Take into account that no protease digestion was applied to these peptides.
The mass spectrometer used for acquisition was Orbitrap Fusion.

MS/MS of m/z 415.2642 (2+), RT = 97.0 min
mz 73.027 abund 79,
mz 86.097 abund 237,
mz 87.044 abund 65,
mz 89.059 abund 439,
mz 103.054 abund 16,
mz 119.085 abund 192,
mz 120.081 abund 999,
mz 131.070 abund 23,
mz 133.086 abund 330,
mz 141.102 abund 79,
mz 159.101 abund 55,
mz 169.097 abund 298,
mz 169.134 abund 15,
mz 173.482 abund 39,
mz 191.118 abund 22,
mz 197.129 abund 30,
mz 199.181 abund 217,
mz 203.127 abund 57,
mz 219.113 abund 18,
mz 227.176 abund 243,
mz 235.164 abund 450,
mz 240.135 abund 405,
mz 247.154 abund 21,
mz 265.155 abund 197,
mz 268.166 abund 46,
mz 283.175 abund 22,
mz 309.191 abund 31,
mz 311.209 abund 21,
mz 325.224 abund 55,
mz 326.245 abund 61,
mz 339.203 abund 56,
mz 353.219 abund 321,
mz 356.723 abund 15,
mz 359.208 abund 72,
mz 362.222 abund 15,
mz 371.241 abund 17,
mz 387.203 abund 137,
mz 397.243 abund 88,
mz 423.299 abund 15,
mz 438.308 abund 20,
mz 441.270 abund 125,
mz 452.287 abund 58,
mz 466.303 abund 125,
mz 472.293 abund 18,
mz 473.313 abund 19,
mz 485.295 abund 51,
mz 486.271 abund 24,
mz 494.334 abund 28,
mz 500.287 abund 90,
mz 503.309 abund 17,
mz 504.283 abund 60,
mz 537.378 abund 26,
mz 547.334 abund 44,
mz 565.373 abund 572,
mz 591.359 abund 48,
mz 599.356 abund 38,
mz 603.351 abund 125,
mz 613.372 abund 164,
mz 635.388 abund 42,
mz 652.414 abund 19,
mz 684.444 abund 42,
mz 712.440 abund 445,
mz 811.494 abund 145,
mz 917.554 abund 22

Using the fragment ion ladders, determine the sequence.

The precursor at m/z 415.2642, charge 2+, has a neutral mass of 828.514 Da.

y ladder, read from the C-terminal end, beginning with water plus a proton (19.018):
y2 265.155: +246.137 = a gap consistent with F + V
y? 504.283: +239.128 = an unresolved gap
y? 603.351: +99.068 = V
From the last y ion to the intact peptide (MH+): 226.17 = tentatively L/I + L/I

Here is the b series, read from the N-terminus and starting from a proton (1.007):
b2 227.176: +226.169 = tentatively L/I + L/I
b3 326.245: +99.069 = V
b4 423.299: +97.054 = P
b5 494.334: +71.035 = A
b6 565.373: +71.039 = A
b7 712.440: +147.067 = F
Going from the last b ion to the whole peptide (MH+ minus water): 99.07 = V

These steps get as far as [gap 226.169]VPAAFV, leaving the gaps open.

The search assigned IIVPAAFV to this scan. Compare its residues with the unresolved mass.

II accounts for the 226.169 gap (calc. 226.168).
Total: 828.511 Da calculated, 828.514 Da from the precursor.

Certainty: 0.99
Peak assignments: Imm-L/I = 86.10, Imm-F = 120.08, int. PA-CO = 141.10, int. PA = 169.10, int. VP-CO = 169.13, int. AF-CO = 191.12, int. VP = 197.13, a2 = 199.18, int. AF = 219.11, b2 = 227.18, int. PAA = 240.14, y2 = 265.16, int. VPA = 268.17, b3 = 326.25, int. VPAA = 339.20, int. PAAF = 387.20, b4 = 423.30, b5 = 494.33, y5 = 504.28, a6 = 537.38, b6 = 565.37, y6 = 603.35, a7 = 684.44, b7 = 712.44